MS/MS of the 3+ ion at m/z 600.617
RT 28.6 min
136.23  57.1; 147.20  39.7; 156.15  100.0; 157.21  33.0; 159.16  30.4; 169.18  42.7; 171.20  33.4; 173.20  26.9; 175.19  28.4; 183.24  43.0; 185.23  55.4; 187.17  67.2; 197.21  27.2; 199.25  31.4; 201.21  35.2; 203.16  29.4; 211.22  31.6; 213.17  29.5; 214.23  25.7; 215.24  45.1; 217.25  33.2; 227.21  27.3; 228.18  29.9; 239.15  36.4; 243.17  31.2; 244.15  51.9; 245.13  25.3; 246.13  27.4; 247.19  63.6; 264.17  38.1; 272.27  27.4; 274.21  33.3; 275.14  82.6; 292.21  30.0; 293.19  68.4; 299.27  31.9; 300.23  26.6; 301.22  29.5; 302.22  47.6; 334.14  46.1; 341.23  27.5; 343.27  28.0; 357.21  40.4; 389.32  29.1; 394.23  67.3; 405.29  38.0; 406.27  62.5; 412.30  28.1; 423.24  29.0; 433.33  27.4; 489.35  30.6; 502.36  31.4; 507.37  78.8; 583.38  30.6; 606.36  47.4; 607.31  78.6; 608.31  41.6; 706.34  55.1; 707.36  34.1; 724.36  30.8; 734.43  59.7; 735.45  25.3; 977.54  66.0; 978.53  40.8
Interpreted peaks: y1 +H (156.15) | y2 +H (293.19) | y3 +T (394.23) | y4 +L (507.37) | y5 +V (606.36) | y7 +GA (734.43) | y10 +GGE (977.54) | y10(2+) (489.35) | b2 +QY (292.21) | b3 +M (423.24) | b6 +SDV (724.36) | b7(2+) +V (412.30) | b2-H2O (274.21) | b5-H2O (607.31) | b6-H2O (706.34) | a2 (264.17) | y2-H2O or b2-NH3 (275.14) | imm Y (136.23) | b5-H2O M+1 (608.31) | y7 M+1 (735.45) | y10 M+1 (978.53)
Interpretation: QYMSDVVGGEGAVLTHH (secure)
Elemental formula: C77H118N22O26S; Theoretical neutral mass: 1798.8308 Da; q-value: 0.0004; Protein match: Proline dehydrogenase (LOC411808, A0A7M7GPW1); Protein positions: 266-282; Protein's organism: Apis mellifera; Precursor neutral mass: 1798.829 Da; Termini: one end was not made by the enzyme; Stretches of unproven order: Q1-Y2, S4-V6, G8-E10, G11-A12

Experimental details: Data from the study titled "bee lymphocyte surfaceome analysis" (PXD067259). Organism: Apis mellifera. Recorded for this sample: material: hemocytes; extract: cell-surface tryptic shaving peptides. Proteins were cut into peptides with trypsin. Fragment spectra were generated by HCD and measured on Orbitrap Exploris 240. Fragment tolerance: 0.5 m/z.